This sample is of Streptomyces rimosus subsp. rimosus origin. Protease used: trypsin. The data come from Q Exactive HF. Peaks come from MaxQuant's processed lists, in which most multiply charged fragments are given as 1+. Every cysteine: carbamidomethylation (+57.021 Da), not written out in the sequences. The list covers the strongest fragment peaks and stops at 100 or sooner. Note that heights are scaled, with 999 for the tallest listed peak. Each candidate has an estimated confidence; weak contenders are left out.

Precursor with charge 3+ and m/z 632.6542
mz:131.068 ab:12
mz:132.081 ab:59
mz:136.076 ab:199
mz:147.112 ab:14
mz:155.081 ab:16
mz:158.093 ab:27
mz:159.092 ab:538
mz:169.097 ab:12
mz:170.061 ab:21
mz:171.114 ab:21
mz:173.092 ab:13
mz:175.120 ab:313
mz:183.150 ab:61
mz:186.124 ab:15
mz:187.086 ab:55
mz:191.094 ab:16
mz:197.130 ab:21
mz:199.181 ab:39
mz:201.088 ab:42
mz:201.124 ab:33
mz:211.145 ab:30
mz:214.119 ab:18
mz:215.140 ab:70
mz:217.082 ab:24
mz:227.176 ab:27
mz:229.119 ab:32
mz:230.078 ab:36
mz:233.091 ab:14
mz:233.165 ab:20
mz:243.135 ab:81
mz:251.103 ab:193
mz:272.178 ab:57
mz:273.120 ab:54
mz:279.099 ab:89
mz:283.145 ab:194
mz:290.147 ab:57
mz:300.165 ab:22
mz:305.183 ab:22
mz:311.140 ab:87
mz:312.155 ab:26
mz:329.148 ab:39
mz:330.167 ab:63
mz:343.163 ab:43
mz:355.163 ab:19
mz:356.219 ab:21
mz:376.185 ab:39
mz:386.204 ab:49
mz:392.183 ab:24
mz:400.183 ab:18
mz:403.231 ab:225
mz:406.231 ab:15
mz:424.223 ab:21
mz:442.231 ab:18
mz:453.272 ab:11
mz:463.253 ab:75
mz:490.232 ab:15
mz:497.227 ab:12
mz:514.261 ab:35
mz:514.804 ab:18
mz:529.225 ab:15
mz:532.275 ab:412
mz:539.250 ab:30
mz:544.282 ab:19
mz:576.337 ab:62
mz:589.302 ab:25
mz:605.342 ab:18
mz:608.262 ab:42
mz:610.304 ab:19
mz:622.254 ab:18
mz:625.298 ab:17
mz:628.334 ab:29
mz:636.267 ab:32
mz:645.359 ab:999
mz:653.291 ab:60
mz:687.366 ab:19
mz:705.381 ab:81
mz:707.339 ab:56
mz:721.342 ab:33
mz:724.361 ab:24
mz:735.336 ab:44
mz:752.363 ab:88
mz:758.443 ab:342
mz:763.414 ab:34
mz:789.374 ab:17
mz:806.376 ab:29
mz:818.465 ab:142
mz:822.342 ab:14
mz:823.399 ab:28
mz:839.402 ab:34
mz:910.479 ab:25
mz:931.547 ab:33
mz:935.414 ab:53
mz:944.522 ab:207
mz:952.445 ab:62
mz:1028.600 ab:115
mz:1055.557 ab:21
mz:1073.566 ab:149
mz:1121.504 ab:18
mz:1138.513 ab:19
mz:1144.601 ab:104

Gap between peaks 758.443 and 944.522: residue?
Gap: 186.079 | Match: tryptophan (W) | Residue mass: 186.079

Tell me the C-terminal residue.
R, arginine.

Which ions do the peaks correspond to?
175.120 y1+ +R; 290.147 y2+ +D; 403.231 y3+ +L; 532.275 y4+ +E; 645.359 y5+ +L; 758.443 y6+ +I; 944.522 y7+ +W; 1073.566 y8+ +E; 1144.601 y9+ +A; 311.140 b2+ +YF; 424.223 b3+ +L; 539.250 b4+ +D; 653.291 b5+ +N; 752.363 b6+ +V; 823.399 b7+ +A; 952.445 b8+ +E; 1138.513 b9+ +W; 158.093 y1-NH3+; 273.120 y2-NH3+; 386.204 y3-NH3+; 514.261 y4-H2O+; 628.334 y5-NH3+; 1055.557 y8-H2O+; 636.267 b5-NH3+; 735.336 b6-NH3+; 806.376 b7-NH3+; 935.414 b8-NH3+; 1121.504 b9-NH3+; 283.145 a2+; 625.298 a5+; 171.114 internal VA; 173.092 internal AE-CO; 186.124 internal NV-CO; 199.181 internal IL-CO; 201.088 internal AE; 201.124 internal LD-CO; 214.119 internal NV; 215.140 internal LE-CO; 227.176 internal IL; 229.119 internal LD; 230.078 internal DN; 243.135 internal LE; 329.148 internal DNV; 343.163 internal LDN; 356.219 internal ILE; 376.185 internal FLD; 400.183 internal DNVA; 442.231 internal LDNV; 490.232 internal FLDN; 136.076 immonium Y; 159.092 immonium W

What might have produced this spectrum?
YFLDNVAEWILELDR
Posterior probability: 99%

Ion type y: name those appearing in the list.
y1, y2, y3, y4, y5, y6, y7, y8 and y9.